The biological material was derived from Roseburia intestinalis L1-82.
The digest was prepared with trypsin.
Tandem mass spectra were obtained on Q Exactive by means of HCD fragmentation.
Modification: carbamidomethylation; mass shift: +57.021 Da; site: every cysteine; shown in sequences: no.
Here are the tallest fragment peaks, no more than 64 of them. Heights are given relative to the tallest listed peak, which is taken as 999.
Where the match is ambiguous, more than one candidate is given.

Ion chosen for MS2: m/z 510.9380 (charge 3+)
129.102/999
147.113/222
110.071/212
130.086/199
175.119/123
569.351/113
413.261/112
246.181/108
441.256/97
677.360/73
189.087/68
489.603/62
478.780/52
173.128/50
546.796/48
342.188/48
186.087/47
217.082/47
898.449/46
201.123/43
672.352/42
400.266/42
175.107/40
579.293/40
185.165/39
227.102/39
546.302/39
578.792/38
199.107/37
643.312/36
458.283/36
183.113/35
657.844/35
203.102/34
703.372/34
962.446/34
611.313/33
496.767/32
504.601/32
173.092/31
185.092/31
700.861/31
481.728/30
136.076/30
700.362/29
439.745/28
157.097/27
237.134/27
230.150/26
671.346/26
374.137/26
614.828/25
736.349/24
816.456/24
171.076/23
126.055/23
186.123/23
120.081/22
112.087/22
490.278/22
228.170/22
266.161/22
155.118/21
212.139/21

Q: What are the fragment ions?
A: 147.113 (y1 +K), 246.181 (y2 +V), 736.349 (y6), 962.446 (y8 +PE), 481.728 (y8²⁺), 342.188 (b3 +RAN), 441.256 (b4 +V), 569.351 (b5 +K), 578.792 (b10²⁺), 643.312 (b11²⁺ +E), 129.102 (y1-H2O), 130.086 (y1-NH3), 228.170 (y2-H2O), 672.352 (y6-CH4SO), 898.449 (y8-CH4SO), 413.261 (a4), 489.603 (p-CH4SO³⁺), 374.137 (int PEM[+15.9949]), 112.087 (immonium R-NH3), 579.293 (b10²⁺ isotope)

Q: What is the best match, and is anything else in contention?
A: RANVKPEM[+15.9949]VDEVK
Certainty: 99%

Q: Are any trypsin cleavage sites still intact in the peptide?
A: missed=1; after R1.

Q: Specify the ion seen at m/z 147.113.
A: m/z 147.113 corresponds to y1, i.e. the last residue (K), charge 1+.

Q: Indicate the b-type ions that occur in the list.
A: b3, b4, b5, b10 and b11.